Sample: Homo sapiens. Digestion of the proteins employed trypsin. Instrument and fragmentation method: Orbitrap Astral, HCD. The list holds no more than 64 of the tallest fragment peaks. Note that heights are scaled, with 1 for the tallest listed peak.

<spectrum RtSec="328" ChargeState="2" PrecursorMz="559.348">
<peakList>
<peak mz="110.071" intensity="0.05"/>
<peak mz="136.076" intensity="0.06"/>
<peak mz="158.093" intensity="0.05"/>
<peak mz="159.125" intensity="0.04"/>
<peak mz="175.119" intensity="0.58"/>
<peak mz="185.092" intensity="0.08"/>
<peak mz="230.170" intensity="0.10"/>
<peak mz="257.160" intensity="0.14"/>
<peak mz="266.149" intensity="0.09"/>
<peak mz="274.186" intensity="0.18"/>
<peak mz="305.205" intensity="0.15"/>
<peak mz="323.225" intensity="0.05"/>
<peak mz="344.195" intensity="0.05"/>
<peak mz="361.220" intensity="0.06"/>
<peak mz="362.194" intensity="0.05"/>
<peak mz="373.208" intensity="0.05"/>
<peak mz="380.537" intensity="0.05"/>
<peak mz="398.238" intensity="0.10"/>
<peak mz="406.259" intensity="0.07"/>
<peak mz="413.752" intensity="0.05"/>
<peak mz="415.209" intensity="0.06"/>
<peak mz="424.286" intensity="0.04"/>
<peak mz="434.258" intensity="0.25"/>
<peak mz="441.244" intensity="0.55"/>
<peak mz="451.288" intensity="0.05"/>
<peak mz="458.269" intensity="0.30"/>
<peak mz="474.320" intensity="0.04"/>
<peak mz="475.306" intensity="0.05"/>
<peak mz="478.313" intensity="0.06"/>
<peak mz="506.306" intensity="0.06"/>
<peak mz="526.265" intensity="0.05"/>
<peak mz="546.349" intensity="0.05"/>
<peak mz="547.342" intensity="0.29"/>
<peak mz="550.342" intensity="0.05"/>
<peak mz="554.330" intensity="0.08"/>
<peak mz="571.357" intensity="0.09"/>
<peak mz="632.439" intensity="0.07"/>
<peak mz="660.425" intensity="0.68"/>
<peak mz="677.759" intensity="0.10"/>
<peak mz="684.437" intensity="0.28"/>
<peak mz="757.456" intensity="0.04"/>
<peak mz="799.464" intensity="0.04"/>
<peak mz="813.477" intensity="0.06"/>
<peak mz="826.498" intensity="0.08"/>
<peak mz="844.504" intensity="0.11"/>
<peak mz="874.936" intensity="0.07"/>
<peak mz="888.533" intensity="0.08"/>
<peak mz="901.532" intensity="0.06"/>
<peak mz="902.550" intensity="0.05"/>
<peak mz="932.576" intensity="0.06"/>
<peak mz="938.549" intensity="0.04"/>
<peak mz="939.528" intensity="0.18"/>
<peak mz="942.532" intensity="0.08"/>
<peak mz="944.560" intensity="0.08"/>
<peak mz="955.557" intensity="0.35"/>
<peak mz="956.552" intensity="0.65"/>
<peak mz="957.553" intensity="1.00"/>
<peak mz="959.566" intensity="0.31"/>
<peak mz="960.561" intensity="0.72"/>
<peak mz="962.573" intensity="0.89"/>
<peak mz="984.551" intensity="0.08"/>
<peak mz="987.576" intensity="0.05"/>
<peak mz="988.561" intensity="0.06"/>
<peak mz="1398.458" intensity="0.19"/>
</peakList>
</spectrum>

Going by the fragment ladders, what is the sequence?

The neutral mass of the precursor (m/z 559.348, 2+) is 1116.681 Da.

Reading the y ions from the C-terminus, with water plus a proton (19.018) as the start:
y1 175.119: +156.101 = R
y2 274.186: +99.067 = V
y3 361.220: +87.034 = S
y4 458.269: +97.049 = P
y5 571.357: +113.088 = L/I
y6 684.437: +113.080 = L/I
From the final y ion to the whole peptide (MH+): 433.25 = E with the terminal +304.21

Reading the b ions from the N-terminus, with a proton (1.007) as the start:
b1 434.258: +433.251 = E with the terminal +304.21
b2 547.342: +113.084 = L/I
b3 660.425: +113.083 = L/I
b5 844.504: +184.079 = possibly P + S
Gap from the last b ion to MH+ - H2O: 255.17 = possibly R + V

The peptide comes out as (tmtpro)-ELLPSVR, calculated mass 1116.683 Da. The mass differences alone cannot distinguish L from I.

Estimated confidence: confident
Fragment annotation:
- y1-NH3, 158.093
- y1, 175.119
- y2-NH3, 257.160
- y2, 274.186
- y3-NH3, 344.195
- y3, 361.220
- a1, 406.259
- b1, 434.258
- y4-NH3, 441.244
- y4, 458.269
- b2, 547.342
- precursor-H2O++, 550.342
- y5-NH3, 554.330
- y5, 571.357
- a3, 632.439
- b3, 660.425
- y6, 684.437
- b5-H2O, 826.498
- b5, 844.504